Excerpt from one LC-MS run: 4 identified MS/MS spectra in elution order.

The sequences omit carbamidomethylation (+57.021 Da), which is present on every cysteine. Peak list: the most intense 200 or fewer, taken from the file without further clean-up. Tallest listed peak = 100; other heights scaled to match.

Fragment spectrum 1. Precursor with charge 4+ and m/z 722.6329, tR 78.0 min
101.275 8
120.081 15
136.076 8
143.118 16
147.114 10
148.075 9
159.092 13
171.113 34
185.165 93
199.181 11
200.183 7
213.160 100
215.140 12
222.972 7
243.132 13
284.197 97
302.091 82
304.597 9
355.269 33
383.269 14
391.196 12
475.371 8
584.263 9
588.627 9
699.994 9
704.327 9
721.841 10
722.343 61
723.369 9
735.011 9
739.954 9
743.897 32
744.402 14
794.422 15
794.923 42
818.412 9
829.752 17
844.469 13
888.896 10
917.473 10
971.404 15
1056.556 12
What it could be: {"LVAVPTTSGTGSEVTPYAVITDDKTHVK at M+1": "90%"}
Elemental formula: C127H208N32O44; Theoretical neutral mass: 2885.5022 Da; Share of listed intensity explained: 57%; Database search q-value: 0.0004
Peak assignments:
136.076	Y immonium
143.118	internal VA-CO
147.114	y1
171.113	internal VA
185.165	a2
213.160	b2
215.140	internal IT
284.197	b3
355.269	a4
383.269	b4
743.897	y13²⁺
744.402	y13²⁺ isotope
794.422	y14²⁺
794.923	y14²⁺ isotope
1056.556	y9

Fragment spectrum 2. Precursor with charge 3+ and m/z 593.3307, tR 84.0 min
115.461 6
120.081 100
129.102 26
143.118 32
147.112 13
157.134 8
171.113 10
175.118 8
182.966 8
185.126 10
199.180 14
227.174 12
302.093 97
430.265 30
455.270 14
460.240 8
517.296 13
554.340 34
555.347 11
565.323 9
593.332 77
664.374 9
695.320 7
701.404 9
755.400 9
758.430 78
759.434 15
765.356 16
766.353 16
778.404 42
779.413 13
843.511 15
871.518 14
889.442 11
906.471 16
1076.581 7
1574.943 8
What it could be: {"RLGQVFGIQNFSPSVK at M+1": "99%"}
Elemental formula: C81H129N23O22; Theoretical neutral mass: 1775.9683 Da; Share of listed intensity explained: 60%; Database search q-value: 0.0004
Peak assignments:
120.081	F immonium
129.102	y1-H2O
143.118	internal LG-CO
147.112	y1
171.113	internal LG
430.265	y4
455.270	b4
517.296	y5
554.340	b5
555.347	b5 isotope
664.374	y6
701.404	b6
758.430	b7
759.434	b7 isotope
778.404	y7
779.413	y7 isotope
871.518	b8
889.442	y8-NH3
906.471	y8
1076.581	y10

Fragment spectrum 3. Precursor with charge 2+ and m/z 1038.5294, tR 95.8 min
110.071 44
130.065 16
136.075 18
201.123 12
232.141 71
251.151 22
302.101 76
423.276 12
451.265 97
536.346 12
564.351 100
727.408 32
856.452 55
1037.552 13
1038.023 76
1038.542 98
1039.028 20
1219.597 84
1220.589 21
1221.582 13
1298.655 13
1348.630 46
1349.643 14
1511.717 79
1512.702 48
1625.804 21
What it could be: {"SIIHLYEPTDGEIIFDGR at M+1": "90%"}
Elemental formula: C94H143N23O30; Theoretical neutral mass: 2074.0371 Da; Share of listed intensity explained: 67%; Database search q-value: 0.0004
Peak assignments:
110.071	H immonium
136.075	Y immonium
201.123	b2
232.141	y2
251.151	internal IH
451.265	b4
564.351	b5
727.408	b6
856.452	b7
1038.023	precursor²⁺
1219.597	y11
1348.630	y12
1349.643	y12 isotope
1511.717	y13

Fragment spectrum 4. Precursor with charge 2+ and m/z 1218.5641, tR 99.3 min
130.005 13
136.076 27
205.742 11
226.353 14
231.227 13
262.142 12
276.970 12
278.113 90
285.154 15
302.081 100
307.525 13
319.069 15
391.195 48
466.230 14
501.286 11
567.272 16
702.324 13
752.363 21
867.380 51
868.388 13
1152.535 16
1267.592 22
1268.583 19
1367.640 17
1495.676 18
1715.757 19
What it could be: {"YNLEQAGYEVDTALDGQTGFDK at M+2": "98%"}
Elemental formula: C106H156N26O40; Theoretical neutral mass: 2433.0972 Da; Share of listed intensity explained: 58%; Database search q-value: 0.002
Peak assignments:
136.076	Y immonium
262.142	y2
278.113	b2
391.195	b3
466.230	y4
567.272	y5
752.363	y7
867.380	y8
868.388	y8 isotope
1152.535	y11
1267.592	y12
1495.676	y14
1715.757	y16

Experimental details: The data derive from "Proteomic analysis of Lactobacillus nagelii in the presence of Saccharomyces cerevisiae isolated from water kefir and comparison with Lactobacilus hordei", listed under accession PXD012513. Sample details: organism: Liquorilactobacillus hordei; strain: TMW 1.1822; material: whole culture cells; treatment: none (single culture); time: 10 hour; medium: water kefir medium. Digest: trypsin. The measurements used Q Exactive HF as the mass spectrometer and HCD for fragmentation.